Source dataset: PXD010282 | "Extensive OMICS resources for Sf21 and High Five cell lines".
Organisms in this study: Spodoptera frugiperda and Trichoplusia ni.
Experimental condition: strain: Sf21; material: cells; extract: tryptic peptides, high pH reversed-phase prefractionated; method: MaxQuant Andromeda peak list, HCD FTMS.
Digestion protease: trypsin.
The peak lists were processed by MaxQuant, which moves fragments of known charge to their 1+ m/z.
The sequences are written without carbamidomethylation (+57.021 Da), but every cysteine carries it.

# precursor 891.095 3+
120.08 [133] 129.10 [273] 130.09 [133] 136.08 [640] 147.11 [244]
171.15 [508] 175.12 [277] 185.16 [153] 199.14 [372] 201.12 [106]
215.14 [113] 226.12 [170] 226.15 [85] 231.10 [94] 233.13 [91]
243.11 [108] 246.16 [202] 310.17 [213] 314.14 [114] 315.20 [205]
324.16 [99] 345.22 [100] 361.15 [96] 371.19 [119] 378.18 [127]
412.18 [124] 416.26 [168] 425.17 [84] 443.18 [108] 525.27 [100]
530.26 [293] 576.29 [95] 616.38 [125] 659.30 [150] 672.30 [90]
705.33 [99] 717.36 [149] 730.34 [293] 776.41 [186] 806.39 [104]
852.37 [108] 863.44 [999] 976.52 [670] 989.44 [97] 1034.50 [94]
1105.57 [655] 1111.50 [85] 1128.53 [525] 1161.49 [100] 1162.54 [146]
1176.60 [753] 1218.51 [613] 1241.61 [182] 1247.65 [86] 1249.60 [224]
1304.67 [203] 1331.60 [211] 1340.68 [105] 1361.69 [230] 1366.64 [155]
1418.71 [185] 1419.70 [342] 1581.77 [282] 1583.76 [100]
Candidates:
* VDNKPYPQGEIVIGGDCVAEGYYK | secure, 99%
Mods: only the fixed ones | Chemical formula: C119H179N29O39S | Bonds covered: 12 of 23 | Residues the ladder does not order: V1-Y6, P7-E10, G15-D16, C17-V18, G21-Y22
Assigned peaks:
136.08  imm Y
1218.51  y11
1128.53  b10
730.34  y6
530.26  y4
129.10  y1-H2O
147.11  y1
310.17  y2
1331.60  y12
1241.61  b11
659.30  y5
717.36  b6
130.09  y1-NH3
412.18  int(PQGE)
1340.68  b12
525.27  int(PQGEI)
1161.49  y10
989.44  y8
672.30  int(PYPQGE)
1111.50  b10-NH3